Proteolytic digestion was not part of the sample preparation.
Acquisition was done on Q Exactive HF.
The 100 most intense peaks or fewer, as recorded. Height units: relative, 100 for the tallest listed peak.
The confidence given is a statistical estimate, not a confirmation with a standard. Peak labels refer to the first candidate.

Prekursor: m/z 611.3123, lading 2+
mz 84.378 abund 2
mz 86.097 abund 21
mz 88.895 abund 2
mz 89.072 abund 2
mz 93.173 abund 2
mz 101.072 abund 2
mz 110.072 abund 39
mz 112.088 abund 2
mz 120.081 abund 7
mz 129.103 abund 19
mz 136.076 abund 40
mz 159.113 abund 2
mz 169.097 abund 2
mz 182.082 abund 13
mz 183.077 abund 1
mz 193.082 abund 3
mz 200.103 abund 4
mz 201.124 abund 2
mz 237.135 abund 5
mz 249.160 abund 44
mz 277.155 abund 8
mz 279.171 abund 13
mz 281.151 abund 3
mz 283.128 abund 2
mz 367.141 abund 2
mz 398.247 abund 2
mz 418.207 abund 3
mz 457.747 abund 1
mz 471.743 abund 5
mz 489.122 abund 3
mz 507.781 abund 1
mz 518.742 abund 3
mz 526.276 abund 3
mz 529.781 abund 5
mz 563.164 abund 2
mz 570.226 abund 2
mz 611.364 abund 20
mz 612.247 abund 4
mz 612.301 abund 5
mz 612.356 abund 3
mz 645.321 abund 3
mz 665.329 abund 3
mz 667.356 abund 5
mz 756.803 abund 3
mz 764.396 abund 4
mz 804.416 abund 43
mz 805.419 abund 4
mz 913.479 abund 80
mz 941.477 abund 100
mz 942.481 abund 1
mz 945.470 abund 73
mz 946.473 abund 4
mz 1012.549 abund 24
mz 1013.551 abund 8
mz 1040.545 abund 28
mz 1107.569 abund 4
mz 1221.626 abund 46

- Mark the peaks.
  y1 182.082, y2 281.151, y3 418.207, y7 945.470, y8++ 529.781, b2 277.155, b5 667.356, b6 804.416, b7 941.477, b8 1040.545, a2 249.160, a7 913.479, a8 1012.549, precursor 1221.626, internal-IS 201.124, internal-HV 237.135, imm(L/I) 86.097, imm(H) 110.072, imm(R-NH3) 112.088, imm(F) 120.081, imm(Y) 136.076, b6 isotope 805.419, b7 isotope 942.481, y7 isotope 946.473, a8 isotope 1013.551

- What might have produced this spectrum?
    YISFRHHVY (98%)

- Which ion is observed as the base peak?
  m/z 941.477 is assigned as b7, that is, the first 7 residues (YISFRHH), charge 1+.

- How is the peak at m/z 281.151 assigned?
  m/z 281.151 = y2; the last 2 residues (VY), charge 1+.